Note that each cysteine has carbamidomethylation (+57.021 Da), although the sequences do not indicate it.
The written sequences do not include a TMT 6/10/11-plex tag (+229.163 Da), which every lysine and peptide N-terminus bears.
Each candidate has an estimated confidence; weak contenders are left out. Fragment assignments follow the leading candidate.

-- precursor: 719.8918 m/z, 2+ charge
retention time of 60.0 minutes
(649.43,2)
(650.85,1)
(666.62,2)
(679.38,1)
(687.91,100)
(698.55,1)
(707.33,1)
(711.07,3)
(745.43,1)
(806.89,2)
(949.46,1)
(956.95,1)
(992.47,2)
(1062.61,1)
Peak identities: precursor-H2O^2 (711.07)
Match: M(ox)LGNEWSK, 90%
Chemical formula: C58[13C]8H105N13[15N]2O18S; Calculated mass: 1437.7692 Da; Explained intensity: 2%; Measured neutral mass: 1437.769 Da

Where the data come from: Species of origin: Homo sapiens. Conditions of this sample: run type: fraction series; strain: Jurkat; material: cells; health: T-cell acute lymphoblastic leukemia cell line; time: 4 hours; tmt channels: vehicle (DMSO) x3, ALV1 1 µM, ALV2 1 µM; fraction: 2. Cleavage enzyme: trypsin. Fragment spectra were generated by CID and measured on Orbitrap Fusion Lumos. The fragment scans are low resolution (about ±0.5 m/z).